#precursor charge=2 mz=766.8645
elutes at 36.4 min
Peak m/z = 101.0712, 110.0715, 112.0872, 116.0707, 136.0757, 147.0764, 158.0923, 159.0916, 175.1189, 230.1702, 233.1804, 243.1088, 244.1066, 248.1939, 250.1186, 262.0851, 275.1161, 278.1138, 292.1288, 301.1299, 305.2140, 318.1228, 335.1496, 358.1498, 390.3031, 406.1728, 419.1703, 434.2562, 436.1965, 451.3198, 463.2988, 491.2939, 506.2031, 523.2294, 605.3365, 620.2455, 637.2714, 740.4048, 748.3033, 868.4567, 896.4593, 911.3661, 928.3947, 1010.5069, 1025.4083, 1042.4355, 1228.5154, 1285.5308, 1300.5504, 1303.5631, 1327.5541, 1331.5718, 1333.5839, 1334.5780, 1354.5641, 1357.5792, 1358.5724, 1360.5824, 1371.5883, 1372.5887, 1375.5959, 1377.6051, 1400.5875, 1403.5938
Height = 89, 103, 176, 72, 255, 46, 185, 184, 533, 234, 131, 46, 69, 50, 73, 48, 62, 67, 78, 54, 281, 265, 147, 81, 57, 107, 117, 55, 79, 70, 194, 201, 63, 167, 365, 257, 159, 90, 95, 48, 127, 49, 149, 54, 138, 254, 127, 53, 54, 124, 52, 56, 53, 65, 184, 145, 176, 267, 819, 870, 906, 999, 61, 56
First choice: (+304.21)-WNYQNSTC(+57.02)R
Probability: 99%
Elemental formula: C59[13C]7H98N18[15N]2O20S
Monoisotopic mass: 1531.7163 Da
Mass error: -1.2 ppm
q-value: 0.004
Neutral mass: 1531.714 Da
Residues the ladder does not order: Y3-Q4
Labelled peaks: 101.0712 Q immonium; 112.0872 R-17 immonium; 136.0757 Y immonium; 158.0923 y1-17; 159.0916 W immonium; 175.1189 y1; 305.2140 cleaved tag; 318.1228 y2-17; 335.1496 y2; 406.1728 internal NYQ; 419.1703 y3-17; 436.1965 y3; 463.2988 a1; 491.2939 b1; 506.2031 y4-17; 523.2294 y4; 605.3365 b2; 620.2455 y5-17; 637.2714 y5; 740.4048 a3; 748.3033 y6-17; 896.4593 b4; 911.3661 y7-17; 928.3947 y7; 1010.5069 b5; 1025.4083 y8-17; 1042.4355 y8

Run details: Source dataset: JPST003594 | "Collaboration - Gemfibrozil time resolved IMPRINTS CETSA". Species sampled: Homo sapiens. Recorded for this sample: strain: PC3; fraction: 12. The peptides come from proteins digested with trypsin. MS/MS on Q Exactive, fragmentation by HCD.